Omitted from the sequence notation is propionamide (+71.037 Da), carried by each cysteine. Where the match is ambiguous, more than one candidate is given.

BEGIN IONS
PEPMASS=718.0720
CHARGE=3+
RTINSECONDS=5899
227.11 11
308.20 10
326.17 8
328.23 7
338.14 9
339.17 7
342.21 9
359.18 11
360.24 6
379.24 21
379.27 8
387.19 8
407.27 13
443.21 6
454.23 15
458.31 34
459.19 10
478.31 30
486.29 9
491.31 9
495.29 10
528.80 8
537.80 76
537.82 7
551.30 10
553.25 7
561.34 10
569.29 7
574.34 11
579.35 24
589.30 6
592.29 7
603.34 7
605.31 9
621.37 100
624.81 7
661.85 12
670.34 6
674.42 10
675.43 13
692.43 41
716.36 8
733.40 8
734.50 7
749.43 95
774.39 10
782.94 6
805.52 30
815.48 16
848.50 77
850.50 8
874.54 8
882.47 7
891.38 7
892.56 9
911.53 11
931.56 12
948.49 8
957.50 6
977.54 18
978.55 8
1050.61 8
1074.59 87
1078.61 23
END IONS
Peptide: APPLVTLLSGEPEVQYVALR
Confidence in the match: secure
Molecular formula: C99H162N24O29; Calculated mass: 2151.1940 Da; Precursor error: +0.1 ppm; Matched intensity: 69%; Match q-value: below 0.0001; From protein: AP-2 complex subunit beta (AP2B1, P63010)
Fragment annotation: {"458.31": "y4", "621.37": "y5 +Y", "749.43": "y6 +Q", "848.50": "y7 +V", "977.54": "y8 +E", "1074.59": "y9 +P", "537.80": "y9++", "379.24": "b4", "478.31": "b5 +V", "579.35": "b6 +T", "692.43": "b7 +L", "805.52": "b8 +L", "892.56": "b9 +S", "1078.61": "b11 +GE", "342.21": "y3-NH3", "528.80": "y9-H2O++", "561.34": "b6-H2O", "674.42": "b7-H2O", "874.54": "b9-H2O", "931.56": "b10-H2O", "387.19": "int(LSGE)", "407.27": "int(PPLV)", "454.23": "int(PEVQ)", "716.36": "int(PEVQYV)"}

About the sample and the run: The biological source of the sample is Homo sapiens. Cleaved with trypsin. The instrument was timsTOF Pro.